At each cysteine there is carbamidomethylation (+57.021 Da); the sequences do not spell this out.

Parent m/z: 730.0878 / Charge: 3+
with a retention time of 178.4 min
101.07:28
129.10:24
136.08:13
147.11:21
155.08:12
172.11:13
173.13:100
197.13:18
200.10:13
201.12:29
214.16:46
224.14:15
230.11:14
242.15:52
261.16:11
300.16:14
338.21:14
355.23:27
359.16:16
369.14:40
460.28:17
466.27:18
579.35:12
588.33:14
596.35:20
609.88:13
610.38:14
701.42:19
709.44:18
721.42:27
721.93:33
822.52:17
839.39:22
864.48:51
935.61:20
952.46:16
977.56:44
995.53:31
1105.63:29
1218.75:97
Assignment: EVRQSKQLLQLYLQALEK as its M+1 isotope (moderate); else QAADLTQELPSVLLLHQLAK (very weak)
Observed mass: 2187.242 Da (M+1 peak)
Peak annotations (top candidate): 101.07 Q immonium, 129.10 y1-H2O, 136.08 Y immonium, 147.11 y1, 201.12 a2, 355.23 int(QLL), 460.28 y4, 588.33 y5, 701.42 y6, 721.42 y12-H2O(2+), 721.93 y12-NH3(2+), 864.48 y7, 977.56 y8, 1105.63 y9

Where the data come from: This one is from Homo sapiens. The sample: strain: MCF7; material: cell line. Dissociation method: HCD.